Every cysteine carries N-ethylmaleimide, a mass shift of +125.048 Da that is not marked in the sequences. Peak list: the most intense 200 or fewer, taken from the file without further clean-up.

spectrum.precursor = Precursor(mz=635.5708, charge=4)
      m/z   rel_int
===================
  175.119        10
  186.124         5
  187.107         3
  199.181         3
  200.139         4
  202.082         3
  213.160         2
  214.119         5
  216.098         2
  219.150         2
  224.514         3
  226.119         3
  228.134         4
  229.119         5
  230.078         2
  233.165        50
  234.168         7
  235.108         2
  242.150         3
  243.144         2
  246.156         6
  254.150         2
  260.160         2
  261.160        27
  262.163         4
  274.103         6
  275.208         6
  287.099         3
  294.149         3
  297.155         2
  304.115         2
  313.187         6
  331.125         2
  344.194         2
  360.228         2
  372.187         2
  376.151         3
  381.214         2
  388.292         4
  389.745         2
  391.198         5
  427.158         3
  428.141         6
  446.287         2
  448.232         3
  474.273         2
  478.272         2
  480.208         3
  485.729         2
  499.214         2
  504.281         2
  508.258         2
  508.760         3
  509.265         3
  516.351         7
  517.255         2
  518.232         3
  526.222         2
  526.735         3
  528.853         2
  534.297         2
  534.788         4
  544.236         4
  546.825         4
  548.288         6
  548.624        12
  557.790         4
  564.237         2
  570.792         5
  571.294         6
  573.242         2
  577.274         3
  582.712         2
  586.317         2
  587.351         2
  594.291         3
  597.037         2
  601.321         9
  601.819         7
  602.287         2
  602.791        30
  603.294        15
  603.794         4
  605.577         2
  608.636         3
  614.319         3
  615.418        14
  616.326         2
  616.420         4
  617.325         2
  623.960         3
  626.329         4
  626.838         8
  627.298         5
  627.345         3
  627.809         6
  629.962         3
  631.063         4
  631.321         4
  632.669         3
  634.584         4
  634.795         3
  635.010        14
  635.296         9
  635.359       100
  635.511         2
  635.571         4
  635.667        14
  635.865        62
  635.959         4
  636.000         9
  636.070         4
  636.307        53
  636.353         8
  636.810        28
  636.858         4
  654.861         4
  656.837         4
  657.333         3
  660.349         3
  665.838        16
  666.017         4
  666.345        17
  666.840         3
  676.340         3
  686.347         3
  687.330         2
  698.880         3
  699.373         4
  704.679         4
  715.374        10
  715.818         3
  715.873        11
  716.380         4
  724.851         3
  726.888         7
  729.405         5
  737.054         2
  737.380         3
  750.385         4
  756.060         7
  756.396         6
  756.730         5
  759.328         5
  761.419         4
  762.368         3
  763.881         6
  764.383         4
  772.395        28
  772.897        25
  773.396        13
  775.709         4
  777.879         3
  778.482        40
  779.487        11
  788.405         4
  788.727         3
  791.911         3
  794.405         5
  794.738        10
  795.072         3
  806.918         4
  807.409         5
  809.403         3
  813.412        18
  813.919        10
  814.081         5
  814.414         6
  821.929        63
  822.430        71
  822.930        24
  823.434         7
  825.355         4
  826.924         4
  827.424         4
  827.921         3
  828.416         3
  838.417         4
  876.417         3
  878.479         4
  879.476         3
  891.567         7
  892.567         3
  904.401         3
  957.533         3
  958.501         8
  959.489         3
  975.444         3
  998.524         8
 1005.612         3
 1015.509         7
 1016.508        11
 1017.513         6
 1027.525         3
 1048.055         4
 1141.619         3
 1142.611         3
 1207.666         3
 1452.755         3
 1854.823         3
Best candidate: TGDGNVTNKAEGSTDSNIYVQLKK
Conf.: 0.99
Chemical formula: C106H175N31O41 | Calculated monoisotopic mass: 2538.2562 Da | Error: -0.8 ppm | Matched intensity: 18% | Bond coverage: 19 of 23 | Measured neutral mass: 2538.254 Da
Interpreted peaks:
| m/z | ion |
|---|---|
| 275.208 | y2 |
| 388.292 | y3 |
| 516.351 | y4 |
| 615.418 | y5 |
| 778.482 | y6 |
| 389.745 | y6^2+ |
| 891.567 | y7 |
| 446.287 | y7^2+ |
| 1005.612 | y8 |
| 546.825 | y9^2+ |
| 1207.666 | y10 |
| 654.861 | y11^2+ |
| 726.888 | y13^2+ |
| 826.924 | y15^2+ |
| 998.524 | y18^2+ |
| 666.017 | y18^3+ |
| 1048.055 | y19^2+ |
| 737.054 | y20^3+ |
| 756.060 | y21^3+ |
| 794.405 | y22^3+ |
| 813.412 | y23^3+ |
| 274.103 | b3 |
| 331.125 | b4 |
| 544.236 | b6 |
| 759.328 | b8 |
| 427.158 | b5-H2O |
| 428.141 | b5-NH3 |
| 526.222 | b6-H2O |
| 631.063 | prec-H2O^4+ |
| 631.321 | prec-NH3^4+ |
| 635.571 | prec^4+ |
| 230.078 | GDG internal |
| 287.099 | DGN internal |
| 304.115 | STD internal |
| 344.194 | TNK internal |
| 372.187 | GNVT internal |
| 391.198 | NIY internal |
| 504.281 | IYVQ internal |
| 616.420 | y5 13C |
| 756.396 | y21^3+ 13C |
| 756.730 | y21^3+ 13C2 |
| 779.487 | y6 13C |
| 794.738 | y22^3+ 13C |
| 795.072 | y22^3+ 13C2 |
| 827.424 | y15^2+ 13C |
| 827.921 | y15^2+ 13C2 |
| 828.416 | y15^2+ 13C3 |
| 892.567 | y7 13C |

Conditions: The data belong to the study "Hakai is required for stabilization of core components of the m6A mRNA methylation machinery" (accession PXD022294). Sample organism: Drosophila melanogaster. Conditions of this sample: strain: S2R+; material: cells; genotype: control knockdown (lacZ dsRNA). For digestion, trypsin was used. Mass spectrometer: Q Exactive Plus. Fragmentation method: HCD.